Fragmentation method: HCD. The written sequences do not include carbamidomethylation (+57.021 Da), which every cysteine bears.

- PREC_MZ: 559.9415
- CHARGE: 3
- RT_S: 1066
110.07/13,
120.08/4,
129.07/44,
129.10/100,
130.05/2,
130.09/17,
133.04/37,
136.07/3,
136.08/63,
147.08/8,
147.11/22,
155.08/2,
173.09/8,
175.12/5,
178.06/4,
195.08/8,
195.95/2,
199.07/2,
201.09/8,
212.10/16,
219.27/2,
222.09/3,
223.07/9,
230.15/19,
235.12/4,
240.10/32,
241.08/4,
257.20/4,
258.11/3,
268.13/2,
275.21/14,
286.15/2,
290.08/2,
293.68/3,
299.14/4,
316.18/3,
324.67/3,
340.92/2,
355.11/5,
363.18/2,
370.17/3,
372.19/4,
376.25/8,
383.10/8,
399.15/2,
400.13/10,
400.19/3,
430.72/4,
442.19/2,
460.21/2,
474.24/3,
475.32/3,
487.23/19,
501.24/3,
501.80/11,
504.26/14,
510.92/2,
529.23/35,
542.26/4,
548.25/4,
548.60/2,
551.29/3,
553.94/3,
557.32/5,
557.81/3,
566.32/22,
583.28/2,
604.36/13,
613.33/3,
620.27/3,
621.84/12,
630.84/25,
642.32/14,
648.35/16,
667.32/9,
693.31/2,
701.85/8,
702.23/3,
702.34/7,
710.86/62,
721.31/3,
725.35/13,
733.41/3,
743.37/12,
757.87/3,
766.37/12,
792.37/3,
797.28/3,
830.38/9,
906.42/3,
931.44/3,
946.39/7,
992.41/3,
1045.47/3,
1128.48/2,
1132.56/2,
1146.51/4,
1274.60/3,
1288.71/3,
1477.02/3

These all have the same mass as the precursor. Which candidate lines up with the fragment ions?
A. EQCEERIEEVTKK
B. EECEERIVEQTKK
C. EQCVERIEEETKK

A, which is EQCEERIEEVTKK. Tally of matched b and y ions: 12 for A, 6 for B and 7 for C.

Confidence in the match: very strong
Explained peaks: y1-H2O = 129.10, y1-NH3 = 130.09, Imm-C(cam) = 133.04, y1 = 147.11, b2-H2O = 240.10, b2-NH3 = 241.08, y2-H2O = 257.20, b2 = 258.11, y2 = 275.21, y5-H2O++ = 293.68, y3 = 376.25, b3-H2O = 400.13, y4 = 475.32, y8++ = 501.80, precursor-H2O+++ = 553.94, y9-H2O++ = 557.32, y9-NH3++ = 557.81, y9++ = 566.32, y5 = 604.36, y10-H2O++ = 621.84, y10++ = 630.84, b11-H2O++ = 693.31, y11-H2O++ = 701.85, y11-NH3++ = 702.34, y11++ = 710.86, y6 = 733.41, b12++ = 766.37